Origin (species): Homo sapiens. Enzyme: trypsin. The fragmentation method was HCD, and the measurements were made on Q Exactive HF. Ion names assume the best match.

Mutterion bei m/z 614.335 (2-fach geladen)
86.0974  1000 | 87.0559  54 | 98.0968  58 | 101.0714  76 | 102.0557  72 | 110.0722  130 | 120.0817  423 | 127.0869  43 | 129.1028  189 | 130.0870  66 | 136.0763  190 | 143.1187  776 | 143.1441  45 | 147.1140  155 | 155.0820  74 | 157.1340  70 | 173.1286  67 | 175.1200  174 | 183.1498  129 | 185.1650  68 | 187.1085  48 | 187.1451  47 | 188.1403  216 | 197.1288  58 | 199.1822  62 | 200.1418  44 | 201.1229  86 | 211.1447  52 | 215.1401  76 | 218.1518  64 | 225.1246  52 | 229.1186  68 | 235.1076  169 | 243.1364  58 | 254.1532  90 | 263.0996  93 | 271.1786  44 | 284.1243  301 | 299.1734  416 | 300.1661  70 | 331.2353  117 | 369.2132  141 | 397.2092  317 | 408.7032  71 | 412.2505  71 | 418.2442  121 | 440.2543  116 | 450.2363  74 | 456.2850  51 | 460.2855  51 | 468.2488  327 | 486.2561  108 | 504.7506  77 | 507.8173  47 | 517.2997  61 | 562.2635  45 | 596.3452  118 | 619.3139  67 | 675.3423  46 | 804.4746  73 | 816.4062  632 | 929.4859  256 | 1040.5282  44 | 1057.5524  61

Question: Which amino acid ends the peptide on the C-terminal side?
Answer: R = arginine.

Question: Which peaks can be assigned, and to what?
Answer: [(175.1200, "y1+"), (418.2442, "y4+"), (816.4062, "y7+"), (408.7032, "y7++"), (929.4859, "y8+"), (1057.5524, "y9+"), (299.1734, "b2+"), (1040.5282, "y9-NH3+"), (143.1187, "a1+"), (271.1786, "a2+"), (183.1498, "int(LP-CO)"), (187.1085, "int(SV)"), (211.1447, "int(LP)"), (86.0974, "imm L/I"), (101.0714, "imm Q")]

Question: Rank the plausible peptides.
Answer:
- [+57.0215]-IQLPWDSVGR	85%

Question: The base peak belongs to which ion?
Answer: At m/z 86.0974 the ion is imm L/I, which denotes the immonium ion of leucine or isoleucine.

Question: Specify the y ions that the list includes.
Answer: y1, y4, y7, y8 and y9.